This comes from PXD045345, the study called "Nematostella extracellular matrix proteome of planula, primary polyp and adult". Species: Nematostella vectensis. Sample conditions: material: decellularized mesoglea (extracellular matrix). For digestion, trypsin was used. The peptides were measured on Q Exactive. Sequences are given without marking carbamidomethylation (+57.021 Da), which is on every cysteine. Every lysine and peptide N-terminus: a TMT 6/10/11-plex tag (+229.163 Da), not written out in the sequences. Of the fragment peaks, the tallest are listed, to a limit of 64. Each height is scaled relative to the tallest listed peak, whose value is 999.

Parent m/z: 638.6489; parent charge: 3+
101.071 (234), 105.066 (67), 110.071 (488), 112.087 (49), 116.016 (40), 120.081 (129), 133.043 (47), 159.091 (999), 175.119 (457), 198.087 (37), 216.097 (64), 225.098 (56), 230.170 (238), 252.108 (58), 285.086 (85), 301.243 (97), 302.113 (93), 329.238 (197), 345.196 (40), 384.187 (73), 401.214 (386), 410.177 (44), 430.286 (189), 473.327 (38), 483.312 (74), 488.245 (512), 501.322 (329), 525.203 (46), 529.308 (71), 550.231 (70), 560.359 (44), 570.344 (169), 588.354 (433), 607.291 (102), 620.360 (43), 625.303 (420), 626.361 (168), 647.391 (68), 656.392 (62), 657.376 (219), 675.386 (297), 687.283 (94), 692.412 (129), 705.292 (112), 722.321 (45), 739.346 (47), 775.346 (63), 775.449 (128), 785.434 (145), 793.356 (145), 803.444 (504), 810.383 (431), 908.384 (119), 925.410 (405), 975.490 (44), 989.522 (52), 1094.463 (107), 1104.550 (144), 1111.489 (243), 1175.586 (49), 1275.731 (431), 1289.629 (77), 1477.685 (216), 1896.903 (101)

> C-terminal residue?
The residue is arginine (R).

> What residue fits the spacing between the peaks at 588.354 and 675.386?
The gap amounts to 87.032; the matching residue is serine (S) at residue mass 87.032.

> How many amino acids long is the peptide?
A total of 15 residues.

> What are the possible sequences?
VTASSQWDANHSPER - 99%

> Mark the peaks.
175.119 (y1); 401.214 (y3); 488.245 (y4); 625.303 (y5); 739.346 (y6); 810.383 (y7); 925.410 (y8); 1111.489 (y9); 793.356 (y14++); 329.238 (b1); 430.286 (b2); 501.322 (b3); 588.354 (b4); 675.386 (b5); 803.444 (b6); 989.522 (b7); 1104.550 (b8); 1175.586 (b9); 1289.629 (b10); 384.187 (y3-NH3); 607.291 (y5-H2O); 722.321 (y6-NH3); 908.384 (y8-NH3); 1094.463 (y9-NH3); 483.312 (b3-H2O); 570.344 (b4-H2O); 657.376 (b5-H2O); 785.434 (b6-H2O); 301.243 (a1); 473.327 (a3); 560.359 (a4); 647.391 (a5); 775.449 (a6); 198.087 (internal SQ-H2O); 216.097 (internal SQ); 225.098 (internal HS); 252.108 (internal NH); 302.113 (internal WD); 410.177 (internal ANHS); 101.071 (Q immonium); 110.071 (H immonium); 112.087 (R-NH3 immonium); 159.091 (W immonium); 230.170 (whole tag)

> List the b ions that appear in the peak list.
b1, b2, b3, b4, b5, b6, b7, b8, b9 and b10.

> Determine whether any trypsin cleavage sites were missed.
Zero missed sites.